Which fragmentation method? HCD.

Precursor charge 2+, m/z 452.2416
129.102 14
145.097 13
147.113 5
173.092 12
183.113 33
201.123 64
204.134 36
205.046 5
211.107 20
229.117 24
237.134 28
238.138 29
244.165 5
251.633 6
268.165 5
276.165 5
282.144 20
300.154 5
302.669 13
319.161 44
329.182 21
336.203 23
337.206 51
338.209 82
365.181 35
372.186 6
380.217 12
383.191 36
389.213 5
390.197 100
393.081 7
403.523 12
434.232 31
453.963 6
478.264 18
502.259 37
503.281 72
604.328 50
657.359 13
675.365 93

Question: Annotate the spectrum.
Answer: 147.113 = y1, 204.134 = y2, 319.161 = y3, 390.197 = y4, 503.281 = y5, 604.328 = y6, 302.669 = y6^2, 675.365 = y7, 229.117 = b2, 300.154 = b3, 129.102 = y1-18, 372.186 = y4-18, 657.359 = y7-18, 329.182 = y7-18^2, 211.107 = b2-18, 282.144 = b3-18, 383.191 = b4-18, 201.123 = a2, 145.097 = internal AT-28, 173.092 = internal AT

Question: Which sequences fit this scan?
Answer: EVATIAN[+0.9840]GK
Conf.: secure

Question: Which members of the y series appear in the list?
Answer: y1, y2, y3, y4, y5, y6 and y7.

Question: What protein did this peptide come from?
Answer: C-Jun-amino-terminal kinase-interacting protein 3 (MAPK8IP3, Q9UPT6), residues 877 to 885.

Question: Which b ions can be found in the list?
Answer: b2 and b3.